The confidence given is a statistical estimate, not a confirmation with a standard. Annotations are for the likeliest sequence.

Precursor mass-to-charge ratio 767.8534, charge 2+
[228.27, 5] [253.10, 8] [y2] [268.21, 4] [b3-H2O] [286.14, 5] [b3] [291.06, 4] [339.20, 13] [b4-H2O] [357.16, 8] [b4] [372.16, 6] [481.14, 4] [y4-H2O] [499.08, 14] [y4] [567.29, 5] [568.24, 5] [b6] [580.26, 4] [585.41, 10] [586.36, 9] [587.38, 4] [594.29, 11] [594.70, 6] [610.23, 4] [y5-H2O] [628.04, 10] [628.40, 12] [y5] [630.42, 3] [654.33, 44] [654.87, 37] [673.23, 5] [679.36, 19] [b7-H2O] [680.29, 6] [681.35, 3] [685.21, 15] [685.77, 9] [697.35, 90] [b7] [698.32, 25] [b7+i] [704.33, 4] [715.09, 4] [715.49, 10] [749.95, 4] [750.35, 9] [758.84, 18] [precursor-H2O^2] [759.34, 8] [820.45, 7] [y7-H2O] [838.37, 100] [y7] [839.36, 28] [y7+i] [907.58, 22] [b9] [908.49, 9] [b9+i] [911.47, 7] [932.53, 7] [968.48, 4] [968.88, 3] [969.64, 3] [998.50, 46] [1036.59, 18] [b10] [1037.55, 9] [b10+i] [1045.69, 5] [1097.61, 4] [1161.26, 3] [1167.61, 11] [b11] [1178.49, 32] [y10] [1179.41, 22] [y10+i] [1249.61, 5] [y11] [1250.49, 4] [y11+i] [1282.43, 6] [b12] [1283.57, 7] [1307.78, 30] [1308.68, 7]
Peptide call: VVSAPNEPIEMDSF
Conf.: 99%
Modifications: none
Molecular formula: C67H103N15O24S
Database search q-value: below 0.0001
From protein: peptide-methionine (S)-S-oxide reductase (AB1Y20_016473, A0AB34IFX7)
Protein positions: 300-313
Taxon: Prymnesium parvum

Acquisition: Species: Prymnesium parvum. Conditions of this sample: strain: 12B1; material: lyophilized cell pellet; extract: tryptic peptides (urea/SDS lysate). Proteins were subjected to digestion with trypsin. Fragment spectra were generated by CID and measured on Orbitrap Fusion. Fragment m/z values are accurate only to about 0.5.